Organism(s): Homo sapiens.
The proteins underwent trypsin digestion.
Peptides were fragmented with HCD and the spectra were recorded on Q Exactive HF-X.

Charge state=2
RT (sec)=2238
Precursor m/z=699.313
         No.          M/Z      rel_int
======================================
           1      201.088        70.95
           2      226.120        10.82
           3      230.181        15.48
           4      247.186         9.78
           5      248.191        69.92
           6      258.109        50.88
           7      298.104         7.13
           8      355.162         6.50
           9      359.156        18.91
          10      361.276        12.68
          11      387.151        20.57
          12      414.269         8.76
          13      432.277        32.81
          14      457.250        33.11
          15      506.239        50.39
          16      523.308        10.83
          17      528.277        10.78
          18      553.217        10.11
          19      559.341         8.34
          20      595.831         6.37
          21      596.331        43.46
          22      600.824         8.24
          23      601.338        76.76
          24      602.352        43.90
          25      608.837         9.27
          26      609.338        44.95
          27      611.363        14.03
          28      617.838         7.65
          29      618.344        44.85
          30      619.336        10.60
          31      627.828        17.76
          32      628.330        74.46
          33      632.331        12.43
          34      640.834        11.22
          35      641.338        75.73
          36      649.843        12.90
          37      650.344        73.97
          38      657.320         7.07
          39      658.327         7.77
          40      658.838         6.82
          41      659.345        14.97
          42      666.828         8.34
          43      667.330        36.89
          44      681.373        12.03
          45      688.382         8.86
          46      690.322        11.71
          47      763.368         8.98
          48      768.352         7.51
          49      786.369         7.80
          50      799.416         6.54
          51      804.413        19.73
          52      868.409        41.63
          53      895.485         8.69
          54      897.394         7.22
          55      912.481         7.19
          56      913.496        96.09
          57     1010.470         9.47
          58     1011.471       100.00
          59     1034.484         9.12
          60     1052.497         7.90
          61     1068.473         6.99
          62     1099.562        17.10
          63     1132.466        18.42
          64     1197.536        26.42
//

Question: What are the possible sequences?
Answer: AEGEPQEES(+79.97)PLK(+4.03)
Probability: 0.95

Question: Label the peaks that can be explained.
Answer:
- y3+, 361.276
- y4+, 528.277
- y5+, 657.320
- y8+, 1011.471
- y8++, 506.239
- y10+, 1197.536
- b2+, 201.088
- b3+, 258.109
- b4+, 387.151
- y5-H3PO4+, 559.341
- y6-H3PO4+, 688.382
- y6-H2O+, 768.352
- y7-NH3+, 897.394
- y8-H3PO4+, 913.496
- y8-H3PO4++, 457.250
- y10-H3PO4+, 1099.562
- a4+, 359.156
- int(EPQ), 355.162